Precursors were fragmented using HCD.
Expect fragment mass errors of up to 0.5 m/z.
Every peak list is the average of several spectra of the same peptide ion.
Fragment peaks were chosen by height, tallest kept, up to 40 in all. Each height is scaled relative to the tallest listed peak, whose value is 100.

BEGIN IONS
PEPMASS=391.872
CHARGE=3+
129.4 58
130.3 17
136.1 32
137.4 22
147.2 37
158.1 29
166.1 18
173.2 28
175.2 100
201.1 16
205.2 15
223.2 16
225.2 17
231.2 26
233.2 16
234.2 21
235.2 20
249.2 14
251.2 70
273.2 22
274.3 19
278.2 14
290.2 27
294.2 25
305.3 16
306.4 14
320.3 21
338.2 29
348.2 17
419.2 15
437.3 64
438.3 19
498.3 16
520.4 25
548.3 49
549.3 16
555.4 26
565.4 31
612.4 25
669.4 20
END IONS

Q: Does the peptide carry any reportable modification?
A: No modification to report.

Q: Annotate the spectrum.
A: 175.2 [y_1]; 290.2 [y_2]; 565.4 [y_4]; 251.2 [b_2]; 338.2 [b_3]; 305.3 [b_6^2]; 158.1 [y_1-NH3]; 273.2 [y_2-NH3]; 548.3 [y_4-NH3]; 233.2 [b_2-H2O]; 320.3 [b_3-H2O]; 520.4 [b_5-H2O]; 223.2 [a_2]; 437.3 [y_3 or b_4]; 549.3 [y_4-NH3 M+1]

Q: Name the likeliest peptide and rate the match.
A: LHSVTAQFDR (secure, 99%)

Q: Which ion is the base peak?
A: What appears at m/z 175.2 is y_1, namely the last residue (R), charge 1+.